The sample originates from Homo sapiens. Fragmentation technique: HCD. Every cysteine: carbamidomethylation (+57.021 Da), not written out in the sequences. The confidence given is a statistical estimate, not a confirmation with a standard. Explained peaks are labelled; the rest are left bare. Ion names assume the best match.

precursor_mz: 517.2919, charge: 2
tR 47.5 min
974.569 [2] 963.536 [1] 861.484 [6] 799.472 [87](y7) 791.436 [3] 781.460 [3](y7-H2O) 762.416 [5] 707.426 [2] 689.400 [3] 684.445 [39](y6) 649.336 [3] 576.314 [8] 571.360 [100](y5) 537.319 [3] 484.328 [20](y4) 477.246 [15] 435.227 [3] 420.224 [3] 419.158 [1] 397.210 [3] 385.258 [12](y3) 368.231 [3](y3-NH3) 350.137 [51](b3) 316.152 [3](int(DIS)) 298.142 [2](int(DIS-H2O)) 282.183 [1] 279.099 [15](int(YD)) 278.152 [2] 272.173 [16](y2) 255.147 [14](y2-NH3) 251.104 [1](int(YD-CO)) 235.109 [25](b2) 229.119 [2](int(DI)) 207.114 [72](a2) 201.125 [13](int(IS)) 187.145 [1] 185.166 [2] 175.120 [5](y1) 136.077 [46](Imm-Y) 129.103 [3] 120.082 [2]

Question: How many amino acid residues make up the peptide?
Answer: Residues: 9.

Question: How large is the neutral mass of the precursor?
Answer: Take the m/z, subtract 1.00728, multiply what remains by 2, and you get 1032.569 Da.

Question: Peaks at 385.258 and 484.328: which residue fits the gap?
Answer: A residue mass of 99.068, that of valine (V), matches the observed gap of 99.070.

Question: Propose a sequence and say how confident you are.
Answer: AYDISVLPR
Probability correct: 0.99
Not ruled out: none found

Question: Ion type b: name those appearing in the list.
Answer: b2 and b3.

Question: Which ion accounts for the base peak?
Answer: The signal at m/z 571.360 corresponds to y5, namely the last 5 residues (SVLPR), charge 1+.